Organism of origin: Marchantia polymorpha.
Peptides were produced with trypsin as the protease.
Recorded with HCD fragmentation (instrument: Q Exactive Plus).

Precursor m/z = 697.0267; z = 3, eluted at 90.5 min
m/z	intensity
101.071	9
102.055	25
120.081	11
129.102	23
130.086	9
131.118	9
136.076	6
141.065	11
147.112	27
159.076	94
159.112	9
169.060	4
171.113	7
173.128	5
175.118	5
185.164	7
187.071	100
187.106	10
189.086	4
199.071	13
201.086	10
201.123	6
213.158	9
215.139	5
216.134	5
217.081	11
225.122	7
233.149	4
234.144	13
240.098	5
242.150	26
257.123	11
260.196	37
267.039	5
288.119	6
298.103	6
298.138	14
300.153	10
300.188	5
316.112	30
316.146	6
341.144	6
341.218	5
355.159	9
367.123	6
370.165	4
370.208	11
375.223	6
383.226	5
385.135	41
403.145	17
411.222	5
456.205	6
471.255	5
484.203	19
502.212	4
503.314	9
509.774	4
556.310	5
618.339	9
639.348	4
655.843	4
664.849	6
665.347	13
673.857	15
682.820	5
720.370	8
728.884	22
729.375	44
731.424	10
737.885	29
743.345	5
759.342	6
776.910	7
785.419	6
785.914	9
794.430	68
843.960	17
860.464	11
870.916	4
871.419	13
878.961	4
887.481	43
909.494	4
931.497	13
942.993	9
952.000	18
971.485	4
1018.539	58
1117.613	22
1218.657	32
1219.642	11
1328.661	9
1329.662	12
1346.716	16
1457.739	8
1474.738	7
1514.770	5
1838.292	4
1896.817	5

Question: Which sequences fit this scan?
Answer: DAESVIQQTVSAELDKDLK
Match confidence: confident

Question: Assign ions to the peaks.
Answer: 101.07: immonium Q | 102.06: immonium E | 129.10: y1-H2O | 130.09: y1-NH3 | 147.11: y1 | 159.08: a2 | 159.11: internal-SV-CO | 169.06: b2-H2O | 173.13: internal-TV-CO | 185.16: internal-VI-CO | 187.07: b2 | 187.11: internal-SV | 189.09: internal-ES-CO | 199.07: internal-ES-H2O | 201.09: internal-AE | 201.12: internal-TV | 213.16: internal-VI | 217.08: internal-ES | 242.15: internal-IQ | 257.12: internal-QQ | 260.20: y2 | 288.12: a3 | 298.10: b3-H2O | 300.19: internal-SVI | 316.11: b3 | 341.22: internal-VIQ | 370.21: internal-IQQ | 375.22: y3 | 385.14: b4-H2O | 403.15: b4 | 471.26: internal-IQQT | 484.20: b5-H2O | 502.21: b5 | 503.31: y4 | 509.77: y9(2+) | 618.34: y5 | 664.85: y12-H2O(2+) | 665.35: y12-NH3(2+) | 673.86: y12(2+) | 728.88: y13-H2O(2+) | 729.38: y13-NH3(2+) | 731.42: y6 | 737.89: y13(2+) | 743.35: b7 | 785.42: y14-H2O(2+) | 785.91: y14-NH3(2+) | 794.43: y14(2+) | 843.96: y15(2+) | 860.46: y7 | 871.42: b8 | 878.96: y16-NH3(2+) | 887.48: y16(2+) | 931.50: y8 | 942.99: y17-H2O(2+) | 952.00: y17(2+) | 1018.54: y9 | 1117.61: y10 | 1218.66: y11 | 1346.72: y12 | 1457.74: y13-NH3

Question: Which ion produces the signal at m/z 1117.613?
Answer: The peak at m/z 1117.613 comes from y10, that is, the last 10 residues (VSAELDKDLK), charge 1+.

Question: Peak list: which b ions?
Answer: b2, b3, b4, b5, b7 and b8.

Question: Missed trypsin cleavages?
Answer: The number of missed sites is 1: after K16.

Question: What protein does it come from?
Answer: Peroxidase (AXG93_4698s1150, A0A176VKJ0), residues 38 to 56.